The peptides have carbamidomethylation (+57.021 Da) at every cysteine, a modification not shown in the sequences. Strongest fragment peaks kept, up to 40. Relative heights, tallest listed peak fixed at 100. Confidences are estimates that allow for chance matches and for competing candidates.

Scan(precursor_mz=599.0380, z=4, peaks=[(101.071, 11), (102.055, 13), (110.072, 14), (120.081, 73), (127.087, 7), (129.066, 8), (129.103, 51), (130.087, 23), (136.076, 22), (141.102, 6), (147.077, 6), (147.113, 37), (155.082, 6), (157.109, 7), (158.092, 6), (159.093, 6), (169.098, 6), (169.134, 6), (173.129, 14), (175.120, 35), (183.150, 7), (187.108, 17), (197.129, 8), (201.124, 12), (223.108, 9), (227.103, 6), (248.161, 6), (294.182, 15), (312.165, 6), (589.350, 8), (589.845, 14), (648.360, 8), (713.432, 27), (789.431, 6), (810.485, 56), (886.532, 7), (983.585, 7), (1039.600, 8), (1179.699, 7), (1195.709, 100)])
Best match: SGGSGHAVAEPASPEQELDQNKGK
Confidence: low, 60%
Other possibilities: n/a
Peak assignments: 129.103 y1-H2O; 147.113 y1; 130.087 y1-NH3; 187.108 y2-NH3; 110.072 imm. H; 102.055 imm. E; 101.071 imm. Q

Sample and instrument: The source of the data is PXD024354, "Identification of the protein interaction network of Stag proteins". The sample material stems from Homo sapiens. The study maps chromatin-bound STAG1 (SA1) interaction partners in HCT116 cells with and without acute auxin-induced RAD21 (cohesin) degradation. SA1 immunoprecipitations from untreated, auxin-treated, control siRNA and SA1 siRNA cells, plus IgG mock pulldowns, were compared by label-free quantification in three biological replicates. Sample details: strain: HCT116 RAD21-mAID-mClover OsTIR1; material: chromatin-bound protein immunoprecipitate. Protein digestion was performed with trypsin. Instrument = Q Exactive. Fragment m/z values are singly charged equivalents where a charge could be assigned, and as recorded otherwise.